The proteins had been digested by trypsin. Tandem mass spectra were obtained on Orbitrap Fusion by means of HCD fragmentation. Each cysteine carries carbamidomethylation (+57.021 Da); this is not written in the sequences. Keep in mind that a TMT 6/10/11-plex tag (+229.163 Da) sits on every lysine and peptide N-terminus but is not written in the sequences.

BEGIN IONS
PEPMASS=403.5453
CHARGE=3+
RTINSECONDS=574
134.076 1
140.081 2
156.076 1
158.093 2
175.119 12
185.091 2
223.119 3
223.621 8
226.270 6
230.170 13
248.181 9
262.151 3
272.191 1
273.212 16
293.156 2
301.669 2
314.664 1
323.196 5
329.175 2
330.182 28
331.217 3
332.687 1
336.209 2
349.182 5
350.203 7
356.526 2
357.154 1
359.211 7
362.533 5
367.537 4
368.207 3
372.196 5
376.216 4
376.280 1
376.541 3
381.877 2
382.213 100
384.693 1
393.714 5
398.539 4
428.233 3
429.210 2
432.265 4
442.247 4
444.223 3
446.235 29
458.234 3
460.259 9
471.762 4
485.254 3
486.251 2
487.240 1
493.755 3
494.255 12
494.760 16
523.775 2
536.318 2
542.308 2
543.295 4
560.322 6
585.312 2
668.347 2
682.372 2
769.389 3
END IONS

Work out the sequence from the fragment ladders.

With a charge of 3+, the precursor at m/z 403.5453 amounts to 1207.614 Da as a neutral molecule.

y ions: C-terminus first, starting mass water plus a proton (19.018):
y1 175.119: +156.101 = R
y2 262.151: +87.032 = S
y3 349.182: +87.031 = S
y4 446.235: +97.053 = P
Whole peptide (MH+) minus the last y ion: 762.39 = a gap, left open

The b series is read from the N-terminus and starts from a proton (1.007):
b1 359.211: +358.204 = E with the terminal +229.16
b2 460.259: +101.048 = T

Given the precursor mass, the b ion at 460.259 and the y ion at 446.235 break bonds that are 303.13 apart: a gap consistent with M(+15.99) + R

Sequence with mass gaps: ET(303.13 Da)PSSR.

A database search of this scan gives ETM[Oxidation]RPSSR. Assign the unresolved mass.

M[Oxidation]R accounts for the 303.13 gap (calc. 303.137).
Peptide mass: 1207.618 Da (calculated).

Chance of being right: 0.99
Fragment annotation: y1 = 175.119, y2 = 262.151, y3 = 349.182, y4 = 446.235, y4^2 = 223.621, y5^2 = 301.669, b1 = 359.211, b2 = 460.259, y1-NH3 = 158.093, y4-NH3 = 429.210, y5-NH3 = 585.312, y5-NH3^2 = 293.156, b2-H2O = 442.247, b3-CH4SO = 543.295, a1 = 331.217, a2 = 432.265, parent-CH4SO^3 = 382.213, intact tag = 230.170